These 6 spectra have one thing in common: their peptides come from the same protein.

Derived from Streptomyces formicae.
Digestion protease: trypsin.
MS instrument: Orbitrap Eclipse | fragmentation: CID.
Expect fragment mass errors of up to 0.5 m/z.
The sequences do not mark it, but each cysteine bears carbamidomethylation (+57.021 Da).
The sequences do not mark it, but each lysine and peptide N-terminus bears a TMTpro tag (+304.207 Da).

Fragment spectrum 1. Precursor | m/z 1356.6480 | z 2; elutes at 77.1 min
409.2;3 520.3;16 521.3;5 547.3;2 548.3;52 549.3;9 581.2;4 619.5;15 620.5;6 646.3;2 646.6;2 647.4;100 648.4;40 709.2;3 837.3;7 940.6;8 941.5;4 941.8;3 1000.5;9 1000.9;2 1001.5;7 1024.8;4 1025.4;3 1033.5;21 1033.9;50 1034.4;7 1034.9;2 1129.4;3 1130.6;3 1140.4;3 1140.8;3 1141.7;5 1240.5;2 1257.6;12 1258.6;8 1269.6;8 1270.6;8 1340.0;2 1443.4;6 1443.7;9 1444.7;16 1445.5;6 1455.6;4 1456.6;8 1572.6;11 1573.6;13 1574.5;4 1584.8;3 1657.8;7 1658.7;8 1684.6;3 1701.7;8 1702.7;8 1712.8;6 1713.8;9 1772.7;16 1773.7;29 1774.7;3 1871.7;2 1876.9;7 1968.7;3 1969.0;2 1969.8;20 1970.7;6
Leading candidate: GWVPPVAEEGEQEYQQGDSFR
Match probability: 0.99
Competing matches: none
Peak assignments: 647.4: b3, 548.3: b2, 1033.9: y18 2+, 648.4: b3 iso1, 1772.7: y15, 520.3: a2, 619.5: a3, 1573.6: y13 iso1, 1257.6: y10, 1572.6: y13, 1000.5: y8, 1443.7: y12, 549.3: b2 iso1, 1269.6: b9, 940.6: b6, 1701.7: y14, 1270.6: b9 iso1, 1258.6: y10 iso1, 1702.7: y14 iso1, 837.3: y7, 1712.8: b13, 1455.6: b11, 581.2: y5, 941.5: b6 iso1, 709.2: y6, 1140.8: b8, 1684.6: y14-NH3, 1968.7: y17, 409.2: y3, 1129.4: y9, 1240.5: y10-NH3, 1871.7: y16

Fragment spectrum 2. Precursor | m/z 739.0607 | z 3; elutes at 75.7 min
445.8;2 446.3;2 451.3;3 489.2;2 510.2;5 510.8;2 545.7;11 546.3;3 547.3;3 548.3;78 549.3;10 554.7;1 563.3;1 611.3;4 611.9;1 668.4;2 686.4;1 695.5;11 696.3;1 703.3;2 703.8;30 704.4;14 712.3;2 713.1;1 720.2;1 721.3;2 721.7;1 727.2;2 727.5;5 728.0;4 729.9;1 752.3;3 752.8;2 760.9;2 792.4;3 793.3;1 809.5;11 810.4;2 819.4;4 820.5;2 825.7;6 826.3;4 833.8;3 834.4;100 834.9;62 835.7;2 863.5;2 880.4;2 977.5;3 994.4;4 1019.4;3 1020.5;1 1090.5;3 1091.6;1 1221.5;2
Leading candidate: ATNEVAEAMNANFPK
Match probability: 0.99
Competing matches: none
Peak assignments: 834.4: b13 2+, 548.3: y2, 703.8: b11 2+, 545.7: b8 2+, 695.5: y3, 809.5: y4, 549.3: y2 iso1, 510.2: b7 2+, 611.3: b9 2+, 994.4: y6, 819.4: b5, 1090.5: b8, 792.4: y4-NH3, 451.3: y1, 977.5: y6-NH3, 1019.4: b7, 760.9: b12 2+, 880.4: y5, 820.5: b5 iso1, 810.4: y4 iso1, 1221.5: b9, 793.3: y4-NH3 iso1, 696.3: y3 iso1, 1020.5: b7 iso1, 1091.6: b8 iso1

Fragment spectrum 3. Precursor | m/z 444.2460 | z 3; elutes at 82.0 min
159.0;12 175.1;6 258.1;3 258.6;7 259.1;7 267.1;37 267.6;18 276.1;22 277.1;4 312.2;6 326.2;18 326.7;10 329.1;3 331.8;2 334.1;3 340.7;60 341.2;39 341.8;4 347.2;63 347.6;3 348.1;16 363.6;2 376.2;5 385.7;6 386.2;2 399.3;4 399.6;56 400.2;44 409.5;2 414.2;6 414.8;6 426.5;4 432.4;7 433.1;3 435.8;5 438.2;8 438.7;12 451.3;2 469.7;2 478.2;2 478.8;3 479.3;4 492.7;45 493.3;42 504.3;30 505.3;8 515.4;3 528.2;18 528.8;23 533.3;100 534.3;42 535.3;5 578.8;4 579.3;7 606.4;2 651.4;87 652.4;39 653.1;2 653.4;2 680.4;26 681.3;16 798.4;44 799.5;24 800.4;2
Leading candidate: AAGFFWATR
Match probability: 0.99
Competing matches: none
Peak assignments: 533.3: y4, 651.4: b4, 347.2: y3, 340.7: y5 2+, 399.6: b5 2+, 492.7: b6 2+, 798.4: b5, 534.3: y4 iso1, 652.4: b4 iso1, 267.1: y4 2+, 504.3: b3, 680.4: y5, 799.5: b5 iso1, 528.8: b7 2+, 276.1: y2, 326.2: b4 2+, 159.0: imm W, 438.2: p-H2O 3+, 505.3: b3 iso1, 414.2: y6 2+, 175.1: y1, 376.2: b1, 578.8: b8 2+, 329.1: y3-H2O, 478.2: y8 2+

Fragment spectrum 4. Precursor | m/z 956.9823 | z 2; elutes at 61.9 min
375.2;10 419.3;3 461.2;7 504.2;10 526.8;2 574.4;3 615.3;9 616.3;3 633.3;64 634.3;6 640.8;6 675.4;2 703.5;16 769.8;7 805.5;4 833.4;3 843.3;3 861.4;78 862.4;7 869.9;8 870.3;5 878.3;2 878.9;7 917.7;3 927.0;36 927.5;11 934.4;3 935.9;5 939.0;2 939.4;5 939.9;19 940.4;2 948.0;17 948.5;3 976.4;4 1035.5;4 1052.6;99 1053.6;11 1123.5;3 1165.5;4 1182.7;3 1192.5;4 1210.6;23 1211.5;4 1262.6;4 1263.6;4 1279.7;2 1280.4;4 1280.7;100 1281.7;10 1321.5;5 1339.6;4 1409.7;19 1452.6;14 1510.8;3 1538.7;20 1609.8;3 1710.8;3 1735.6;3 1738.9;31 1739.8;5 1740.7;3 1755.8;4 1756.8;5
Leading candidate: RLESFDLDEEAER
Match probability: 0.99
Competing matches: none
Peak assignments: 1280.7: b8, 1052.6: b6, 861.4: y7, 633.3: y5, 1738.9: b12, 1210.6: y10, 1538.7: b10, 1409.7: b9, 948.0: p-H2O 2+, 703.5: b3, 1452.6: y12, 1053.6: b6 iso1, 375.2: y3, 504.2: y4, 1281.7: b8 iso1, 615.3: y5-H2O, 862.4: y7 iso1, 461.2: b1, 634.3: y5 iso1, 1321.5: y11-H2O, 1739.8: b12 iso1, 1339.6: y11, 1192.5: y10-H2O, 1263.6: b8-NH3, 1165.5: b7, 1211.5: y10 iso1, 1035.5: b6-NH3, 1262.6: b8-H2O, 976.4: y8, 843.3: y7-H2O, 1609.8: b11, 1510.8: a10, 1123.5: y9, 574.4: b2, 675.4: a3

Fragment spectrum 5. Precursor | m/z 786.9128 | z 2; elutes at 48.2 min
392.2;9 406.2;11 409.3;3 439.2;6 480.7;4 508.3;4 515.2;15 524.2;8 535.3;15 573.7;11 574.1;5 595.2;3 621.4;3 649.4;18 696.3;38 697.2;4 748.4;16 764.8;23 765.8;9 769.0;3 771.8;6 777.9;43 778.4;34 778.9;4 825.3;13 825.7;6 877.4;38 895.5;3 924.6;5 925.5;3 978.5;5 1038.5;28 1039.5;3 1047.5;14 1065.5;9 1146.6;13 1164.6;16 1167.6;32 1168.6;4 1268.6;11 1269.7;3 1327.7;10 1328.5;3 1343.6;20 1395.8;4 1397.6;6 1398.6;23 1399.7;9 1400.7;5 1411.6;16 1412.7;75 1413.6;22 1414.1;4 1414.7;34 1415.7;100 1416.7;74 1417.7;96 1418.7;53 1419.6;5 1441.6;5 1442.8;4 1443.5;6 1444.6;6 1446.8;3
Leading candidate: TENVETSVYAR
Match probability: 0.99
Competing matches: none
Peak assignments: 777.9: p-H2O 2+, 877.4: b5, 696.3: y6, 1167.6: y10, 1038.5: y9, 1398.6: b10, 649.4: b3, 1164.6: b8, 748.4: b4, 535.3: b2, 1047.5: b7-H2O, 825.3: y7, 1146.6: b8-H2O, 406.2: b1, 1327.7: b9, 1065.5: b7, 1399.7: b10 iso1, 392.2: y3-NH3, 978.5: b6, 697.2: y6 iso1, 1168.6: y10 iso1, 508.3: y4, 1039.5: y9 iso1, 409.3: y3, 1328.5: b9 iso1, 595.2: y5, 621.4: a3

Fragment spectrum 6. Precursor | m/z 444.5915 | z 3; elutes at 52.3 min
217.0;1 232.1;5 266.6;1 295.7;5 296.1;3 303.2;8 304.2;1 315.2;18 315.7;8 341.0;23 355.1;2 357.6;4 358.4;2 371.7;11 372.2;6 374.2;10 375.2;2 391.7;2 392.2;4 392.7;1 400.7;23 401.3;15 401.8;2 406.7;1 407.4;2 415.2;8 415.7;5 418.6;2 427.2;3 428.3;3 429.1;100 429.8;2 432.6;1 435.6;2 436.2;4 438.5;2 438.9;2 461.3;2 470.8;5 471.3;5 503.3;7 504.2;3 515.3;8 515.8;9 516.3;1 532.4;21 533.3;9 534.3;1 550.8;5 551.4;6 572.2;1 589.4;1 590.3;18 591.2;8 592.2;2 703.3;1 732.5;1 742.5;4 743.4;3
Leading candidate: GVAPISEAAGR
Match probability: 0.99
Competing matches: none
Peak assignments: 400.7: y8 2+, 532.4: b3, 315.2: b4 2+, 590.3: y6, 371.7: b5 2+, 374.2: y4, 533.3: b3 iso1, 303.2: y3, 591.2: y6 iso1, 503.3: y5, 295.7: y6 2+, 232.1: y2, 550.8: b9 2+, 742.5: b5, 461.3: b2, 375.2: y4 iso1, 703.3: y7

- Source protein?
  DNA-directed RNA polymerase subunit beta' (rpoC, A0A291QEE4).

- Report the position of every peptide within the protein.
  RLESFDLDEEAER (264-276), GWVPPVAEEGEQEYQQGDSFR (638-658), AAGFFWATR (713-721), ATNEVAEAMNANFPK (776-790), TENVETSVYAR (908-918), GVAPISEAAGR (1037-1047).

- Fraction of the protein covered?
  That is 80 of 1299 residues, so 6%.